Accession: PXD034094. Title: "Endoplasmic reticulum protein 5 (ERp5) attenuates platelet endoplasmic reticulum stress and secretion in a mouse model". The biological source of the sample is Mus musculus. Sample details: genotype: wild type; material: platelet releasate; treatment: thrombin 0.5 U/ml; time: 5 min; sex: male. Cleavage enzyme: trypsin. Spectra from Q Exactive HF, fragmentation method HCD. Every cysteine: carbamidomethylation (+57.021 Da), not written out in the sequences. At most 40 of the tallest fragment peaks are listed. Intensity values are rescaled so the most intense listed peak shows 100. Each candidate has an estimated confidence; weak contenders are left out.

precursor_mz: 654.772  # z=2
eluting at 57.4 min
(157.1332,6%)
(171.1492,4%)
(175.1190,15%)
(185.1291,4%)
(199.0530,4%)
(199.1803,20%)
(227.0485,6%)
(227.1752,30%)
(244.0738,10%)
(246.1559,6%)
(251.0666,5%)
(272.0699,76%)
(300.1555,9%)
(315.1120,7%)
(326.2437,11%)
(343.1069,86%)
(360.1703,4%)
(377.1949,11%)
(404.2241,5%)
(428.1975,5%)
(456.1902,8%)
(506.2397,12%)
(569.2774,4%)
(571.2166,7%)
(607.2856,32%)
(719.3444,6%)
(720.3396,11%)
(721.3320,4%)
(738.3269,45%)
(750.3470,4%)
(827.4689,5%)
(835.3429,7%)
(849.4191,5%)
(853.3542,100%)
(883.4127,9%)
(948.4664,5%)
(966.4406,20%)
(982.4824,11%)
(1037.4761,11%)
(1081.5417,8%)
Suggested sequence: CQ[-17.0265]ALDMTEMAR (probable)
Formula: C51H85N15O19S3
Calculated mass: 1307.5308 Da
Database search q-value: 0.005
Source protein: Kininogen-1 (Kng1, O08677)
Protein positions: 369-379
Observed mass: 1307.529 Da
Stretches of unproven order: C1-Q2
Peak identities: y1 175.12 | y2 246.16 | y3 377.19 | y4 506.24 | y5 607.29 | y6 738.33 | y7 853.35 | y8 966.44 | y9 1037.48 | b2 272.07 | b3 343.11 | b4 456.19 | b5 571.22 | y3-17 360.17 | y7-18 835.34 | a2 244.07 | a3 315.11 | a4 428.20 | internal AL-28 157.13 | internal AL 185.13 | internal ALD 300.16